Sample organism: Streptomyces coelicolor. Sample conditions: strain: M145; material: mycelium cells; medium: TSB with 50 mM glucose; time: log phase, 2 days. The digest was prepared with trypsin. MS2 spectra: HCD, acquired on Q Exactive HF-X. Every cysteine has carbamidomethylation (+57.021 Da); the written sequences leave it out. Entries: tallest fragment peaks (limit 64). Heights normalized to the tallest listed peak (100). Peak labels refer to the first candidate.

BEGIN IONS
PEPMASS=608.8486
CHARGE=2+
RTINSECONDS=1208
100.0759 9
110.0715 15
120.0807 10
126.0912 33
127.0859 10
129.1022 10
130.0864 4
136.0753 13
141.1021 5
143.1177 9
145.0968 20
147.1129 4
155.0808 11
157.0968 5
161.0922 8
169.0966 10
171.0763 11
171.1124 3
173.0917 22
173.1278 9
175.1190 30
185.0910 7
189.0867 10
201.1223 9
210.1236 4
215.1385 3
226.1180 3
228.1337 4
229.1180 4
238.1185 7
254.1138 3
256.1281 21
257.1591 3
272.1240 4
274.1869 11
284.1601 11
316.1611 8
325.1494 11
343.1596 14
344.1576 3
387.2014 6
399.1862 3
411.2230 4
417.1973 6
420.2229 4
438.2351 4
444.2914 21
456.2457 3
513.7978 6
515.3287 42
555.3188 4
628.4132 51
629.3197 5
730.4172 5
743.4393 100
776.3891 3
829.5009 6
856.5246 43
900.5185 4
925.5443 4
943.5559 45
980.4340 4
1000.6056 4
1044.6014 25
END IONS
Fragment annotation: y6 at 743.44 | y5 at 628.41 | y8 at 943.56 | y7 at 856.52 | y4 at 515.33 | Imm-K(ac)-NH3 at 126.09 | y1 at 175.12 | y9 at 1044.60 | b2 at 173.09 | y3 at 444.29 | b3-H2O at 256.13 | a2 at 145.10 | b4-H2O at 343.16 | b2-H2O at 155.08 | y2 at 274.19 | TS-H2O internal at 171.08 | TS internal at 189.09 | SL-CO internal at 173.13 | SL internal at 201.12 | Imm-K(ac) at 143.12 | TS-CO internal at 161.09 | TSLD internal at 417.20 | y9-H2O++ at 513.80 | y8-H2O at 925.54 | LD internal at 229.12 | b5-H2O at 456.25 | y2-NH3 at 257.16
Best match: ATTSLDLAK[Acetyl]VR, very strong, 99%
Calculated monoisotopic mass: 1215.6823 Da
Precursor mass error: +0.3 ppm
Explained intensity: 72%
Backbone bonds with an ion: 9 of 10
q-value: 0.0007
Taxon: Streptomyces coelicolor
Order not shown by the fragments: A1-T2